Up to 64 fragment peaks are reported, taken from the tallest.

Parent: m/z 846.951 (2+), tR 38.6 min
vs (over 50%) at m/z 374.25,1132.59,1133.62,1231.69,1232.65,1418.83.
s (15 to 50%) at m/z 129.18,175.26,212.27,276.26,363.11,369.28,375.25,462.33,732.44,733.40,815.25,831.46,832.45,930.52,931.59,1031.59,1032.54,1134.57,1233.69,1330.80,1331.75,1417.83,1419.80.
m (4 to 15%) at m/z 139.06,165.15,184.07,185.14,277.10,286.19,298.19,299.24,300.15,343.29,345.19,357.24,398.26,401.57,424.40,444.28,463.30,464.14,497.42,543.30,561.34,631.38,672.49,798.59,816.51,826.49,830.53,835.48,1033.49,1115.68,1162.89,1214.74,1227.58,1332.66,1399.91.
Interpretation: M[+15.9949]KSVVTTVVTAADAAGR [very high]
Monoisotopic mass: 1691.8876 Da
Bond coverage: 11 of 16
Observed mass: 1691.887 Da
Matched peaks:
| m/z | ion |
|---|---|
| 175.26 | y1 |
| 374.25 | y4 |
| 631.38 | y7 |
| 732.44 | y8 |
| 831.46 | y9 |
| 930.52 | y10 |
| 1031.59 | y11 |
| 1132.59 | y12 |
| 1231.69 | y13 |
| 1330.80 | y14 |
| 1417.83 | y15 |
| 276.26 | b2 |
| 363.11 | b3 |
| 462.33 | b4 |
| 561.34 | b5 |
| 286.19 | y3-NH3 |
| 357.24 | y4-NH3 |
| 1214.74 | y13-NH3 |
| 345.19 | b3-H2O |
| 444.28 | b4-H2O |
| 1115.68 | b11-H2O |
| 375.25 | y4 isotope |
| 463.30 | b4 isotope |
| 733.40 | y8 isotope |
| 1331.75 | y14 isotope |

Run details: Sampled organism(s): Synechococcus sp. Recorded for this sample: strain: WH7803; genotype: wild type; medium: ASW medium. Protein cleavage by trypsin. MS2 spectra: HCD, acquired on Orbitrap Fusion. Expect fragment mass errors of up to 0.5 m/z.